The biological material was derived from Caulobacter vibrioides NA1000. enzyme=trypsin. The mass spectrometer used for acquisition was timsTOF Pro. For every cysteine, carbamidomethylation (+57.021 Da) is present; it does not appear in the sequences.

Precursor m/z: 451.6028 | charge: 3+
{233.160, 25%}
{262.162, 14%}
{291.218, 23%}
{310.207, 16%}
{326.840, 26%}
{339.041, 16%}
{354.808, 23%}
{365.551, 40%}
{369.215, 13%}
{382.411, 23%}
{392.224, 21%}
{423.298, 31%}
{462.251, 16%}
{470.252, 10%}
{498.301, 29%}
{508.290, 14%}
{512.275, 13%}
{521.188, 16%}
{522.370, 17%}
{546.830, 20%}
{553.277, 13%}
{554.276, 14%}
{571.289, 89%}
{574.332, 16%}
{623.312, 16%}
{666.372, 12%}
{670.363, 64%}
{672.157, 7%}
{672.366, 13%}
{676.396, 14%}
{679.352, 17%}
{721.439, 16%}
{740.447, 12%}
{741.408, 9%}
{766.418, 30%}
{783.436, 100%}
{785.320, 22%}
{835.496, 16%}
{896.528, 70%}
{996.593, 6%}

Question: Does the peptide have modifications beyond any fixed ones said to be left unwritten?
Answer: None.

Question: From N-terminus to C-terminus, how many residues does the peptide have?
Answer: Peptide length = 12 residues.

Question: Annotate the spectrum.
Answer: {"a2": 233.16, "y7++": 392.22, "internal IPVI": 423.30, "y4": 470.25, "y9++": 498.30, "y10++": 546.83, "y5-H2O": 553.28, "y5-NH3": 554.28, "y5": 571.29, "y6": 670.36, "y7-NH3": 766.42, "y7": 783.44, "y8": 896.53}

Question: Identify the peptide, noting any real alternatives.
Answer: FIPVILVTGHTR [secure, 99%]

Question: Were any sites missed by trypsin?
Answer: Missed sites: 0.

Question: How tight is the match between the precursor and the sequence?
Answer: That is an error of -8.1 ppm, since the calculated m/z is 451.6065.

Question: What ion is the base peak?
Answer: Ion y7 is the peak at m/z 783.436: the last 7 residues (LVTGHTR), charge 1+.